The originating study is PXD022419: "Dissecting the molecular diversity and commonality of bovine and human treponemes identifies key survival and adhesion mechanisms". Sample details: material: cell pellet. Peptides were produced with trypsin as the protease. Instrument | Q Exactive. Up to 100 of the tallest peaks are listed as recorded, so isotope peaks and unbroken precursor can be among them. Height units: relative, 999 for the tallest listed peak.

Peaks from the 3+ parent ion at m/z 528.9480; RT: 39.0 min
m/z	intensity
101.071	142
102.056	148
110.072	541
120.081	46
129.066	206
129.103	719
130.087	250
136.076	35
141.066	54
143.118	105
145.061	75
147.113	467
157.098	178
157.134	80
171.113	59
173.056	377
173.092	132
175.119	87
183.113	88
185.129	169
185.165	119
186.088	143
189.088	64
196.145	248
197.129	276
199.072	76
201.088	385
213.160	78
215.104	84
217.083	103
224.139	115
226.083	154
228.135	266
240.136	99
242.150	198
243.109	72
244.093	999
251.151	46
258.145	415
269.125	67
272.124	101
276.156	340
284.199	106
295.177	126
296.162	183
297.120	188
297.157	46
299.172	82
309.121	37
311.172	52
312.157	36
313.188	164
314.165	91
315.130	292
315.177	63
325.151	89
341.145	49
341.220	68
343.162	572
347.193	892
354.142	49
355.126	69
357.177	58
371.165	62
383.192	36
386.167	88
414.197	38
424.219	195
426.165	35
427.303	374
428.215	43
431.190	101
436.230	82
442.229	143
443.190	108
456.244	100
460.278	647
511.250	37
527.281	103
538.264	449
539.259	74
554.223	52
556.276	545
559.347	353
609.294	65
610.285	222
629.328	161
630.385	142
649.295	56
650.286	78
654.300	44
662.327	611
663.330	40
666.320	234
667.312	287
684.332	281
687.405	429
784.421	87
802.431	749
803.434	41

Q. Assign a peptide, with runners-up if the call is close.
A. QIAENAGVDGAVIAEK (confidence 99%)

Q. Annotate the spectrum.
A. 147.113: y1, 276.156: y2, 347.193: y3, 460.278: y4, 559.347: y5, 630.385: y6, 687.405: y7, 802.431: y8, 242.150: b2, 313.188: b3, 442.229: b4, 556.276: b5, 684.332: b7, 129.103: y1-H2O, 130.087: y1-NH3, 258.145: y2-H2O, 784.421: y8-H2O, 224.139: b2-H2O, 295.177: b3-H2O, 296.162: b3-NH3, 424.219: b4-H2O, 538.264: b5-H2O, 609.294: b6-H2O, 610.285: b6-NH3, 666.320: b7-H2O, 667.312: b7-NH3, 101.071: a1, 129.066: int. AG, 143.118: int. AV-CO, 145.061: int. DG-CO, 157.098: int. GV, 157.134: int. IA-CO, 171.113: int. AV, 173.056: int. DG, 173.092: int. AE-CO, 185.129: int. IA, 185.165: int. VI-CO, 186.088: int. NA, 201.088: int. AE, 213.160: int. VI, 215.104: int. VD, 226.083: int. EN-H2O, 228.135: int. AGV, 243.109: int. NAG, 244.093: int. EN, 272.124: int. GVD, 284.199: int. AVI, 297.120: int. AEN-H2O, 315.130: int. AEN, 341.220: int. GAVI, 343.162: int. AGVD, 386.167: int. AENA, 428.215: int. IAEN, 102.056: imm E, 803.434: y8 isotope

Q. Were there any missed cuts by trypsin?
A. Zero.